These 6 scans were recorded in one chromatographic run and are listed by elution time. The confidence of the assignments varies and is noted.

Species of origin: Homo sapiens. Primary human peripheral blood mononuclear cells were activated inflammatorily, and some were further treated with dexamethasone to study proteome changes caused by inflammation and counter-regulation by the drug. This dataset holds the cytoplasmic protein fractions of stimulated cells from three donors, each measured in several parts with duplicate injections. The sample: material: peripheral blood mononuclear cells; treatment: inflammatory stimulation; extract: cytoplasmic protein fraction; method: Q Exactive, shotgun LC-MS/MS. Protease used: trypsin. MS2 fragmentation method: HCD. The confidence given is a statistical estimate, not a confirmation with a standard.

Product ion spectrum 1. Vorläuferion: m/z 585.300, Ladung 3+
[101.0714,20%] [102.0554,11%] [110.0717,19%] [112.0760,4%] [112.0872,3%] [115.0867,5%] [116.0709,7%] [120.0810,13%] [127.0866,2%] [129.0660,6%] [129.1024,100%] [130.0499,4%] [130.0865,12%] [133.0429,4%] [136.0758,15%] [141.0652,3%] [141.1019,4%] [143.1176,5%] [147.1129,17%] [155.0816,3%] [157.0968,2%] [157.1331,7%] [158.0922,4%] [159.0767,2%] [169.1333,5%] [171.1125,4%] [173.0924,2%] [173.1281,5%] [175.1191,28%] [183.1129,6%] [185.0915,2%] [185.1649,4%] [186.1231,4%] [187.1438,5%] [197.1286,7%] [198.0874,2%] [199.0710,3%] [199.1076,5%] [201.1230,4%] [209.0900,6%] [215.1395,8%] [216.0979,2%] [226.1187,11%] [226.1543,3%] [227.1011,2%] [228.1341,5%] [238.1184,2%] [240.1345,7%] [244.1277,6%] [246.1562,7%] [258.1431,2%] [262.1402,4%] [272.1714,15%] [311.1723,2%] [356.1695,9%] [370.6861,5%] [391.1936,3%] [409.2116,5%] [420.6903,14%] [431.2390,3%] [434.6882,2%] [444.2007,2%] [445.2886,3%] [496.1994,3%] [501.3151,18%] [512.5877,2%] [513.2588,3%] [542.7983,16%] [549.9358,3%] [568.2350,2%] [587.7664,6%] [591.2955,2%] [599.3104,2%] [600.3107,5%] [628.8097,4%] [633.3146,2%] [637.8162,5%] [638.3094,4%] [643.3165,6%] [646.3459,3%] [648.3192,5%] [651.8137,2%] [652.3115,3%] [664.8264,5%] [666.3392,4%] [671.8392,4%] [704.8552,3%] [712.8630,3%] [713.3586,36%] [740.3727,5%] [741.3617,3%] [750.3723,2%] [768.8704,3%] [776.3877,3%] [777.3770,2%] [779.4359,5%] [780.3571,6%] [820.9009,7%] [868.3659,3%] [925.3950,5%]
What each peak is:
- y1, 175.1191
- y4, 501.3151
- y9^2, 542.7983
- y10^2, 600.3107
- y11^2, 664.8264
- y12^2, 713.3586
- y13^2, 777.3770
- y14^2, 820.9009
- b2, 201.1230
- y1-NH3, 158.0922
- y5-NH3, 599.3104
- y10-H2O^2, 591.2955
- y12-NH3^2, 704.8552
- y13-NH3^2, 768.8704
- b2-H2O, 183.1129
- b3-H2O, 311.1723
- b4-NH3, 409.2116
- a2, 173.1281
- imm. Q, 101.0714
- imm. E, 102.0554
- imm. R-NH3, 112.0872
Rank 1: ISQPEDSRQPN[+0.9840]NVIR (90%) or ISQPEDSRQ[+0.9840]PNNVIR (10%)
The peaks do not settle the modification site.
Modifications: deamidation on N11
Formula: C72H120N24O27
Protein match: SUZ RNA-binding domain-containing (SZRD1, Q7Z422)
Order taken from the database: S7-N11, N12-I14

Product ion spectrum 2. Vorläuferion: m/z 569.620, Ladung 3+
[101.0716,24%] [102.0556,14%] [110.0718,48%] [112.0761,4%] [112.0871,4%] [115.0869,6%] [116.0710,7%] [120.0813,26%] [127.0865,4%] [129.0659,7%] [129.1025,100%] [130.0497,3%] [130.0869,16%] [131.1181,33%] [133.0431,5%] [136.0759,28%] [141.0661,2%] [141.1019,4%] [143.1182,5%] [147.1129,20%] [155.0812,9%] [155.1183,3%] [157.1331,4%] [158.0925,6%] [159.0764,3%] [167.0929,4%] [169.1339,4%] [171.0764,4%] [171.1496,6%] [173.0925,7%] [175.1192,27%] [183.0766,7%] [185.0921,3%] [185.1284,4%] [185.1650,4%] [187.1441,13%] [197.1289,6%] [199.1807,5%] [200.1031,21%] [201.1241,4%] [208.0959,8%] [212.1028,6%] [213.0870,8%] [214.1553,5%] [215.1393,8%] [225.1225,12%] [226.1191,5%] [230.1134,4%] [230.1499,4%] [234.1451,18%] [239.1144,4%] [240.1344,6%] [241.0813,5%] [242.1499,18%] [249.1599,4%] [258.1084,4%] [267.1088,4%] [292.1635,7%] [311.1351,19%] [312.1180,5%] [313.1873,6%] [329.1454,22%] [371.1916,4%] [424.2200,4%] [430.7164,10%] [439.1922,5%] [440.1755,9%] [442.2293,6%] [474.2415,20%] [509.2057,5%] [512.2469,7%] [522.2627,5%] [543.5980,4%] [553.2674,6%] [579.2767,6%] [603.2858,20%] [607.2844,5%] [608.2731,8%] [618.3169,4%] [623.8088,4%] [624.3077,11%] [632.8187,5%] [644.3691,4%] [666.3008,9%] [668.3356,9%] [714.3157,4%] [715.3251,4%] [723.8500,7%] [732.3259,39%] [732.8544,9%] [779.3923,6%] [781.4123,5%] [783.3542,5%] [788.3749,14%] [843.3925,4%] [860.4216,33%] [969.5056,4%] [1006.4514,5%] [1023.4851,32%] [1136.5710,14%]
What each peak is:
- y1, 175.1192
- y4, 474.2415
- y5, 603.2858
- y6, 732.3259
- y7, 860.4216
- y7^2, 430.7164
- y8, 1023.4851
- y8^2, 512.2469
- y9, 1136.5710
- y10^2, 632.8187
- y11^2, 668.3356
- y12^2, 732.8544
- b2, 242.1499
- b3, 371.1916
- b4, 442.2293
- y1-NH3, 158.0925
- y6-H2O, 714.3157
- y7-NH3, 843.3925
- y8-NH3, 1006.4514
- y10-H2O^2, 623.8088
- y10-NH3^2, 624.3077
- y12-H2O^2, 723.8500
- y13-NH3^2, 788.3749
- b2-NH3, 225.1225
- b4-H2O, 424.2200
- b5-NH3, 553.2674
- a2, 214.1553
- int QEA-H2O, 311.1351
- int AQL, 313.1873
- int QEA, 329.1454
- imm. Q, 101.0716
- imm. E, 102.0556
- imm. R-NH3, 112.0871
- imm. Y, 136.0759
- y6-H2O isotope, 715.3251
Rank 1: LQEAQLYKEEGNQR via the M+1 peak (90%)
Modifications: none
Formula: C72H116N22O26
Protein match: Tetratricopeptide repeat protein 9C (TTC9C, Q8N5M4)
Order taken from the database: L1-Q2, G11-Q13

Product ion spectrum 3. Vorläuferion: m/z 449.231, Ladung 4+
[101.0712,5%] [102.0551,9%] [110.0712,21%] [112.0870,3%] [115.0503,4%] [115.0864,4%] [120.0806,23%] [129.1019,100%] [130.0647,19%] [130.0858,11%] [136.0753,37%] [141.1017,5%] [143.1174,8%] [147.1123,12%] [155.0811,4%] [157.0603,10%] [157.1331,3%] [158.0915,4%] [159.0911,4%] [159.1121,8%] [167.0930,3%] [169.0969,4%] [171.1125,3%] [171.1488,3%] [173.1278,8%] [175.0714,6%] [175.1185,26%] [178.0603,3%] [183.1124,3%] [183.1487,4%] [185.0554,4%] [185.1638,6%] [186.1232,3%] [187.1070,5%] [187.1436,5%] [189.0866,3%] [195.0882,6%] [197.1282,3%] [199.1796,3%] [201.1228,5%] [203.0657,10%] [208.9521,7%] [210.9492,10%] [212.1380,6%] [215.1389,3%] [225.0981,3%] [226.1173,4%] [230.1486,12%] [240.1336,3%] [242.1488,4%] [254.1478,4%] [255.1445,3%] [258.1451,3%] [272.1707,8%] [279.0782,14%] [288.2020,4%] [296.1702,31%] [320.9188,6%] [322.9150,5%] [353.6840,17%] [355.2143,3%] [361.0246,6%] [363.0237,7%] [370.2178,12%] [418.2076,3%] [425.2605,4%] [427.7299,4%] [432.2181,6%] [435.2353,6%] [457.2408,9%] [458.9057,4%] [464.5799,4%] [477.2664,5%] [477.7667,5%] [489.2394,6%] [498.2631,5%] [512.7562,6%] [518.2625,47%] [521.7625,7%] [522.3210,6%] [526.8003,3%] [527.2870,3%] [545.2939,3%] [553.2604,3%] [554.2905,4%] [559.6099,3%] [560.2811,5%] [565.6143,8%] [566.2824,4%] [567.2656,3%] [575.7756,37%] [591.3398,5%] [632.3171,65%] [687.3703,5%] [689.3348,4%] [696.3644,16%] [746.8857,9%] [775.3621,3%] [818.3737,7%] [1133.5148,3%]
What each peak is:
- y1, 175.1185
- y2, 272.1707
- y3, 435.2353
- y4, 591.3398
- y4^2, 296.1702
- y5^2, 353.6840
- y6^2, 418.2076
- y8^2, 518.2625
- y9^2, 575.7756
- y10^2, 632.3171
- y11^2, 696.3644
- y11^3, 464.5799
- y12^2, 746.8857
- y12^3, 498.2631
- y14^3, 565.6143
- b2, 187.1070
- y1-NH3, 158.0915
- y2-NH3, 255.1445
- y5-NH3, 689.3348
- y6-NH3, 818.3737
- y9-NH3, 1133.5148
- y9-NH3^2, 567.2656
- b2-H2O, 169.0969
- a2, 159.1121
- int SI-CO, 173.1278
- int SD-CO, 175.0714
- int SI-H2O, 183.1124
- int SD-H2O, 185.0554
- int SI, 201.1228
- int SD, 203.0657
- int TK-H2O, 212.1380
- int TK, 230.1486
- imm. E, 102.0551
- imm. R-NH3, 112.0870
- imm. Y, 136.0753
Rank 1: VSDTKIDSIEDRYPR (99%)
Modifications: none
Formula: C76H124N22O28
Protein match: FAS-associated death domain protein (FADD, Q13158)
Order taken from the database: S8-I9

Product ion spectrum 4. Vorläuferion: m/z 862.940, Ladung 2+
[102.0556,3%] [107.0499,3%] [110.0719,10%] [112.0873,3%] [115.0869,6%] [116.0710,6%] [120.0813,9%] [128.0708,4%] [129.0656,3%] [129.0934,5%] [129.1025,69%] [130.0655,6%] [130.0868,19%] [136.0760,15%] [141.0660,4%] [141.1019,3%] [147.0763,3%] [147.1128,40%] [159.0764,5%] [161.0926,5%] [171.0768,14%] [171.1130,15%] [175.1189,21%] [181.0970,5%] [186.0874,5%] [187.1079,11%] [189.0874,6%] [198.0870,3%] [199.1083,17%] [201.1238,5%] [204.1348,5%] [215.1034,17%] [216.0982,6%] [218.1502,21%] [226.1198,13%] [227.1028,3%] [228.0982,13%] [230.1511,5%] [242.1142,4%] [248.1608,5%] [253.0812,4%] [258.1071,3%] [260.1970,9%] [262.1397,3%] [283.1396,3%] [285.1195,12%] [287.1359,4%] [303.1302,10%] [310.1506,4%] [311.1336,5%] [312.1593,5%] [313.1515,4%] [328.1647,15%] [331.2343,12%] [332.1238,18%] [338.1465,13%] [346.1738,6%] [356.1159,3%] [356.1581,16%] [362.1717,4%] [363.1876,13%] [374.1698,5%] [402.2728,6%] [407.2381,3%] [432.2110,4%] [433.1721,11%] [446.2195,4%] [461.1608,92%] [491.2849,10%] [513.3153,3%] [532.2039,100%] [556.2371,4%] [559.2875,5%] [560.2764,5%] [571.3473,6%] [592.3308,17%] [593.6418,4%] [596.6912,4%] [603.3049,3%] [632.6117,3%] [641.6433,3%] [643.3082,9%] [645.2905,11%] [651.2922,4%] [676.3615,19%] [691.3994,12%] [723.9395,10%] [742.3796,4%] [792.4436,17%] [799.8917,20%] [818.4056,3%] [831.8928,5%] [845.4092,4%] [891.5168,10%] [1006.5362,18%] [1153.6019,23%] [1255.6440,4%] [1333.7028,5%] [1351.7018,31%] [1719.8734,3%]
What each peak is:
- y1, 147.1128
- y2, 262.1397
- y3, 363.1876
- y4, 491.2849
- y5, 592.3308
- y6, 691.3994
- y7, 792.4436
- y8, 891.5168
- y9, 1006.5362
- y10, 1153.6019
- y12, 1351.7018
- y12^2, 676.3615
- b2, 189.0874
- b4, 303.1302
- b5, 374.1698
- y1-H2O, 129.1025
- y1-NH3, 130.0868
- y12-H2O, 1333.7028
- b2-H2O, 171.0768
- b3-H2O, 228.0982
- b4-H2O, 285.1195
- b5-H2O, 356.1581
- a2, 161.0926
- a5, 346.1738
- int GGA, 186.0874
- int TGG-H2O, 198.0870
- int TGG, 216.0982
- int GAP, 226.1198
- int GGAP, 283.1396
- int TGGA, 287.1359
- int FN[+0.9840]V, 362.1717
- imm. F, 120.0813
Rank 1: STGGAPTFN[+0.9840]VTVTKTDK (99%)
Modifications: deamidation on N9
Formula: C74H121N19O28
Protein match: Profilin-1 (PFN1, P07737)
Order taken from the database: S1-T2, P6-T7

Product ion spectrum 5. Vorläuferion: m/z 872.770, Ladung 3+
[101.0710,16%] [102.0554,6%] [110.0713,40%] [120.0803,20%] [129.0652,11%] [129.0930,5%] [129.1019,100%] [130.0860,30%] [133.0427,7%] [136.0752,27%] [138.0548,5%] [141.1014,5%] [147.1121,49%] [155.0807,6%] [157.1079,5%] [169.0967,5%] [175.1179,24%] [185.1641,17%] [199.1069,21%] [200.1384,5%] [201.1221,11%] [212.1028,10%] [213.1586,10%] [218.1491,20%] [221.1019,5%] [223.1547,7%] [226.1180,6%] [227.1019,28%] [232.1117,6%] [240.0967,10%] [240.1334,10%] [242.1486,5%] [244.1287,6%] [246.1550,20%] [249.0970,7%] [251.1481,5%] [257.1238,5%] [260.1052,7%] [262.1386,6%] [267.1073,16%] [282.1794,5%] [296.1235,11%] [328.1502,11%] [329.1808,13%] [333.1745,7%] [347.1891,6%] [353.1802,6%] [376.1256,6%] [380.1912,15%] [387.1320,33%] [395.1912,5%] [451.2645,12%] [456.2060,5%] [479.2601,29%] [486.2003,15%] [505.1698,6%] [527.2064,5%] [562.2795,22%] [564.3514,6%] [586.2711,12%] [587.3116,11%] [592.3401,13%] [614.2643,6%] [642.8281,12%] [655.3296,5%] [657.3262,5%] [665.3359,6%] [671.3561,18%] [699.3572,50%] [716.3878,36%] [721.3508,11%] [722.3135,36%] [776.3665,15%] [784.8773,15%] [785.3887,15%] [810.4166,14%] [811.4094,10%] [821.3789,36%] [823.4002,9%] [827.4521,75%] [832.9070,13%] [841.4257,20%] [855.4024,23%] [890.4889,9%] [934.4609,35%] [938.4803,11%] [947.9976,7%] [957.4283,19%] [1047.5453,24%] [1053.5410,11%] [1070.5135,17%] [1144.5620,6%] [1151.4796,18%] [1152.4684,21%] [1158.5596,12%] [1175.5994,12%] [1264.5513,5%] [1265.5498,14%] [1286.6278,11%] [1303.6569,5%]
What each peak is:
- y1, 147.1121
- y2, 218.1491
- y3, 347.1891
- y5, 562.2795
- y6, 722.3135
- y7, 821.3789
- y8, 934.4609
- y9, 1047.5453
- y10, 1175.5994
- y11, 1303.6569
- b5, 586.2711
- b6, 699.3572
- b7, 827.4521
- b9, 1053.5410
- b13^2, 784.8773
- b14^2, 841.4257
- y1-H2O, 129.1019
- y1-NH3, 130.0860
- y2-H2O, 200.1384
- y2-NH3, 201.1221
- y3-H2O, 329.1808
- y11-NH3, 1286.6278
- b7-NH3, 810.4166
- b13-NH3^2, 776.3665
- b14-NH3^2, 832.9070
- int C[+57.0215]SQ, 376.1256
- int PEC[+57.0215], 387.1320
- int PEC[+57.0215]V, 486.2003
- int C[+57.0215]SQE, 505.1698
- imm. Q, 101.0710
- imm. E, 102.0554
- imm. C(cam), 133.0427
Rank 1: RPAC[+57.0215]TLKPEC[+57.0215]VQQLLVC[+57.0215]SQEAK via the M+1 peak (60%) or RPAC[+57.0215]TLKPEC[+57.0215]VQ[+0.9840]QLLVC[+57.0215]SQEAK (30%)
A deamidated peptide is hard to tell from a heavier isotope of the unmodified one.
Protein match: Cytidine deaminase (CDA, P32320)

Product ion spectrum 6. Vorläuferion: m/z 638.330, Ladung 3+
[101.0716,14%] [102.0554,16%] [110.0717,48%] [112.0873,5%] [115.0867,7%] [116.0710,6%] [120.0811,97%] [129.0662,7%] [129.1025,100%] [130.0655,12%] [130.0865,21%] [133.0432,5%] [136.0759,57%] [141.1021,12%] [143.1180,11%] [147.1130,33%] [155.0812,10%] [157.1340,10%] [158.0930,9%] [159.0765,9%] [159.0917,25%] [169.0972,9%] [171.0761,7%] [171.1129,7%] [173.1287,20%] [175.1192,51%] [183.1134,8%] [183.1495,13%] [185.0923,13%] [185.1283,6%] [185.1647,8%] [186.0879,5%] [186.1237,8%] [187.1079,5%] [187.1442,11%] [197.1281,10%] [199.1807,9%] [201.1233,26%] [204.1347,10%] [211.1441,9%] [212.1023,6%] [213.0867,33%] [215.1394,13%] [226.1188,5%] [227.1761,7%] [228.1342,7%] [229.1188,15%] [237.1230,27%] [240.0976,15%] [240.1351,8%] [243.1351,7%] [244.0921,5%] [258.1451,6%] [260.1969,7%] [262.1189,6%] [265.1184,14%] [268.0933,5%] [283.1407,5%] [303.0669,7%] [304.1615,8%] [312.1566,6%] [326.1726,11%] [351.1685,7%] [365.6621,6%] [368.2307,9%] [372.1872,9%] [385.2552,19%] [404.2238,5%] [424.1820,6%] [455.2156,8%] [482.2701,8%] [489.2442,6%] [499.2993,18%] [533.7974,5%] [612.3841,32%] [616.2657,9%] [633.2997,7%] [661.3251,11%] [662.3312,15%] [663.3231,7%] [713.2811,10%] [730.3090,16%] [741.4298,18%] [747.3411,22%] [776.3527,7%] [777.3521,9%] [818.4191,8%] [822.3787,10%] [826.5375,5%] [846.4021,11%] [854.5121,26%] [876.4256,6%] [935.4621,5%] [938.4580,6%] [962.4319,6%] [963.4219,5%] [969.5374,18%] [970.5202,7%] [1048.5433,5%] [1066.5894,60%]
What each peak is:
- y1, 175.1192
- y3, 385.2552
- y4, 499.2993
- y5, 612.3841
- y6, 741.4298
- y7, 854.5121
- y8, 969.5374
- y9, 1066.5894
- y9^2, 533.7974
- b2, 258.1451
- b3, 372.1872
- b5, 633.2997
- b6, 747.3411
- b7, 846.4021
- y1-NH3, 158.0930
- y3-NH3, 368.2307
- y4-NH3, 482.2701
- b2-H2O, 240.1351
- b5-NH3, 616.2657
- b6-NH3, 730.3090
- b6-NH3^2, 365.6621
- a7, 818.4191
- int VPD, 312.1566
- int PDL, 326.1726
- int PDLE, 455.2156
- imm. E, 102.0554
- imm. R-NH3, 112.0873
- imm. F, 120.0811
Rank 1: KENFNNVPDLELNPIR via the M+1 peak (80%) or KENFNN[+0.9840]VPDLELNPIR (5%)
Protein match: Calcineurin B homologous protein 3 (TESC, Q96BS2)